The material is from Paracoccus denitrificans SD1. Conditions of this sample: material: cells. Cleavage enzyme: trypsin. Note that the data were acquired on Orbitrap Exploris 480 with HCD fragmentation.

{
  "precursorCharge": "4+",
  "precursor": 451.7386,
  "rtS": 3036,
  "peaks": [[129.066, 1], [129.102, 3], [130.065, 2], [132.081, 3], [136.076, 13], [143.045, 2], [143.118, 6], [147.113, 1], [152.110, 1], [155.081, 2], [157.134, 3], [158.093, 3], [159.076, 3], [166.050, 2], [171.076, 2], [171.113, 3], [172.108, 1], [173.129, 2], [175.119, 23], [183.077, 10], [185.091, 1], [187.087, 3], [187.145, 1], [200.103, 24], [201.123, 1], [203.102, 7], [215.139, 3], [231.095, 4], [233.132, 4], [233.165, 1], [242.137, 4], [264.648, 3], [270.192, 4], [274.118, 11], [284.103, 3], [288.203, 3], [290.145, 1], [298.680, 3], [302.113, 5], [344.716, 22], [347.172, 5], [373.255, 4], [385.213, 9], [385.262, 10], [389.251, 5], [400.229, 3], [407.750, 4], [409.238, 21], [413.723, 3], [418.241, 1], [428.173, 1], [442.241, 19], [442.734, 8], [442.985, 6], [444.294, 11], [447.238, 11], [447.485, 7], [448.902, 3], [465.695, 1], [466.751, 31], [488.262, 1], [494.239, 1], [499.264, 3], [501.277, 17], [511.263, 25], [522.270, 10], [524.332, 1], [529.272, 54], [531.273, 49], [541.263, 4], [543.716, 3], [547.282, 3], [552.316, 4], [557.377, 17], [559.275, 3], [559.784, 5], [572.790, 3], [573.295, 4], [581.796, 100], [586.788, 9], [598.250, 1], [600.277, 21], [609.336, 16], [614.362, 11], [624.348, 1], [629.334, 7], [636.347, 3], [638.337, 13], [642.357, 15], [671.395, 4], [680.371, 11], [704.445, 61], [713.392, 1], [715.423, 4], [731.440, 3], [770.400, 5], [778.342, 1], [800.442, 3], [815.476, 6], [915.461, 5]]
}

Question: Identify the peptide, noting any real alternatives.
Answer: RLDGSLTEDEFRPLR - 0.99

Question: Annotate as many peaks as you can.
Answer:
y1-17	158.093
int(SL-28)	173.129
y1	175.119
int(LT-28)	187.145
int(SL)	201.123
int(TE-28)	203.102
int(LT)	215.139
int(TE)	231.095
b2	270.192
y2	288.203
y5^2	344.716
y6-18^2	400.229
y6^2	409.238
b4	442.241
parent-18^4	447.238
parent-17^4	447.485
y7^2	466.751
b9^2	494.239
a5	501.277
b5-18	511.263
y8-18^2	522.270
y4-17	524.332
b5	529.272
y8^2	531.273
y9-18^2	572.790
y9-18^2 M+1	573.295
y9^2	581.796
a6	614.362
b6-18	624.348
y10-18^2	629.334
y10^2	638.337
b6	642.357
y5-17	671.395
y6-17	800.442
y7-17	915.461